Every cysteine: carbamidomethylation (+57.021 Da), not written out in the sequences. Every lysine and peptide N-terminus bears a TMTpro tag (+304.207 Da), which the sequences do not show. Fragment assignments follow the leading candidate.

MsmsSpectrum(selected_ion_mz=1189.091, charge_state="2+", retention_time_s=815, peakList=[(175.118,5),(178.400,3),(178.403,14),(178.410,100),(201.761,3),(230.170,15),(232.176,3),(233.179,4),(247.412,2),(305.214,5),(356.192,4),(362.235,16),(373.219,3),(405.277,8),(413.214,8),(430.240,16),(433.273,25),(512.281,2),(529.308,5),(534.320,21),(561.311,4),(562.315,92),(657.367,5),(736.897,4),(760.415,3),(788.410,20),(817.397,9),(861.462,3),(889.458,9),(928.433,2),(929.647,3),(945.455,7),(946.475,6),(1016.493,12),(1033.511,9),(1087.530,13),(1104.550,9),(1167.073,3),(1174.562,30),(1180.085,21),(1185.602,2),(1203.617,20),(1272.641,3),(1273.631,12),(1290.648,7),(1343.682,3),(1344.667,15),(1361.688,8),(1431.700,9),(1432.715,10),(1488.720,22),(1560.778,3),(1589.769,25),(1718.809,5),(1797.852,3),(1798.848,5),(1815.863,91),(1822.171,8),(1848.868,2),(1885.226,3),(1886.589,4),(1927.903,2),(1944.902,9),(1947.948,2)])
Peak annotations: 175.118 is y1; 373.219 is y3; 430.240 is y4; 529.308 is y5; 657.367 is y6; 817.397 is y7; 945.455 is y8; 1016.493 is y9; 1087.530 is y10; 1174.562 is y11; 1273.631 is y12; 1344.667 is y13; 1431.700 is y14; 1488.720 is y15; 1589.769 is y16; 1718.809 is y17; 1815.863 is y18; 1944.902 is y19; 362.235 is b1; 433.273 is b2; 562.315 is b3; 788.410 is b5; 889.458 is b6; 946.475 is b7; 1033.511 is b8; 1104.550 is b9; 1203.617 is b10; 1290.648 is b11; 1361.688 is b12; 1432.715 is b13; 1560.778 is b14; 1848.868 is b16; 1947.948 is b17; 356.192 is y3-NH3; 413.214 is y4-NH3; 512.281 is y5-NH3; 928.433 is y8-NH3; 1797.852 is y18-H2O; 1798.848 is y18-NH3; 1185.602 is b10-H2O; 1272.641 is b11-H2O; 1343.682 is b12-H2O; 405.277 is a2; 534.320 is a3; 760.415 is a5; 861.462 is a6; 1180.085 is p-H2O++; 305.214 is cleaved tag
Putative IDs:
#1 GAEPETGSAVSAAQCQVGPTR	near certain, 99%
Mods: only the fixed ones
Backbone bonds with an ion: 19 of 20
From protein: Translation initiation factor eIF2B subunit delta (EIF2B4, Q9UI10)
Position in protein: 55-75
Neutral mass: 2376.167 Da

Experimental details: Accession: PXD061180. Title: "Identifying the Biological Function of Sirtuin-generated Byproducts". The sample comes from Homo sapiens. Recorded for this sample: strain: HCT116; material: cell lysate; extract: soluble fraction after 48-58 °C heat gradient; multiplexed treatments: water control, O-acetyl-ADP-ribose, ADP-ribose, nicotinamide, NAD, AMP (1 mM each). The protease here was trypsin. The measurements used Orbitrap Fusion Lumos as the mass spectrometer and HCD for fragmentation.